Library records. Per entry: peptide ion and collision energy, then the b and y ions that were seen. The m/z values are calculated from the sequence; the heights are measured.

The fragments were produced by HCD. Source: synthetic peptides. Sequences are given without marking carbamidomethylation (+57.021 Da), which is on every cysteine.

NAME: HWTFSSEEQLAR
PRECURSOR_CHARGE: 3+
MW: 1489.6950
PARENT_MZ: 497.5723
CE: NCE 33
175.119;77 [y1]
246.156;67 [y2]
324.146;98 [b2]
359.240;79 [y3]
425.193;52 [b3]
487.299;90 [y4]
572.262;18 [b4]
616.341;100 [y5]
623.280;6 [b10^2]
659.294;15 [b5]
745.384;37 [y6]
746.326;8 [b6]
832.416;21 [y7]
875.368;18 [b7]
919.448;7 [y8]
1004.411;5 [b8]
1132.469;3 [b9]
END

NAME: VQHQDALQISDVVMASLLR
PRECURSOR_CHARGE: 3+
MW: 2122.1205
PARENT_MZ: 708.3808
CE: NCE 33
175.119;33 [y1]
228.134;35 [b2]
288.203;9 [y2]
340.162;5 [b6^2]
365.193;12 [b3]
396.704;6 [b7^2]
401.287;8 [y3]
460.733;24 [b8^2]
488.319;26 [y4]
493.252;5 [b4]
517.275;6 [b9^2]
559.356;52 [y5]
560.791;5 [b10^2]
608.279;10 [b5]
618.304;7 [b11^2]
679.316;43 [b6]
690.397;100 [y6]
789.465;98 [y7]
792.400;49 [b7]
888.534;27 [y8]
920.458;66 [b8]
1003.560;35 [y9]
1033.542;10 [b9]
1090.593;66 [y10]
1203.677;24 [y11]
1235.601;16 [b11]
1334.670;4 [b12]
END

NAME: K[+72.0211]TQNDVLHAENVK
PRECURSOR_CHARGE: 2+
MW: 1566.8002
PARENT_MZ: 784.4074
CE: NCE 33
147.113;41 [y1]
246.181;25 [y2]
302.171;58 [b2]
360.224;30 [y3]
430.230;26 [b3]
489.267;35 [y4]
544.273;9 [b4]
560.304;79 [y5]
633.826;6 [y11^2]
659.299;26 [b5]
661.820;11 [b11^2]
684.349;18 [y12^2]
697.363;100 [y6]
758.368;13 [b6]
810.447;67 [y7]
909.515;36 [y8]
1008.511;22 [b8]
1024.542;30 [y9]
1079.548;11 [b9]
1138.585;49 [y10]
1208.591;17 [b10]
1266.644;34 [y11]
1322.634;16 [b11]
1367.691;28 [y12]
1421.702;9 [b12]
END

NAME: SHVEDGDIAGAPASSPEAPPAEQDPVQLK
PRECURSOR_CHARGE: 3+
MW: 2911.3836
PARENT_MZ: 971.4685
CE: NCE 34
147.113;12 [y1]
225.098;26 [b2]
260.197;15 [y2]
324.167;18 [b3]
388.255;6 [y3]
453.209;9 [b4]
562.801;8 [y10^2]
568.236;12 [b5]
584.377;69 [y5]
611.327;83 [y11^2]
625.258;7 [b6]
740.285;45 [b7]
853.369;36 [b8]
924.406;23 [b9]
981.427;32 [b10]
1027.542;7 [y9]
1052.464;100 [b11]
1124.595;42 [y10]
1221.647;98 [y11]
1292.684;10 [y12]
1394.618;9 [b15]
1518.780;20 [y14]
END

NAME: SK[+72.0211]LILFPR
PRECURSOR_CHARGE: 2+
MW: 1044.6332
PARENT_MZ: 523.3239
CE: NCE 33
175.119;20 [y1]
272.172;13 [y2]
288.155;55 [b2]
314.207;5 [b5^2]
401.239;31 [b3]
419.240;19 [y3]
479.808;1 [y7^2]
514.324;4 [b4]
532.324;40 [y4]
645.408;57 [y5]
758.492;100 [y6]
END

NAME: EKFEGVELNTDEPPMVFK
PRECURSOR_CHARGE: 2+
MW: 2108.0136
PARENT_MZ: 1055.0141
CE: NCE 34
147.113;23 [y1]
258.145;21 [b2]
294.181;45 [y2]
393.250;15 [y3]
405.213;36 [b3]
534.256;7 [b4]
621.343;22 [y5]
718.396;100 [y6]
847.438;12 [y7]
1063.513;12 [y9]
1391.633;11 [b12]
END

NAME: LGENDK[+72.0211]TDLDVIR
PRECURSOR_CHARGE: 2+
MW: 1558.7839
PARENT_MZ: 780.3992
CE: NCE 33
171.113;18 [b2]
175.119;44 [y1]
288.203;28 [y2]
300.155;12 [b3]
387.271;23 [y3]
414.198;4 [b4]
502.298;20 [y4]
529.225;6 [b5]
615.382;31 [y5]
730.409;47 [y6]
831.457;100 [y7]
1031.573;35 [y8]
1146.600;31 [y9]
1260.643;26 [y10]
1446.707;9 [y12]
END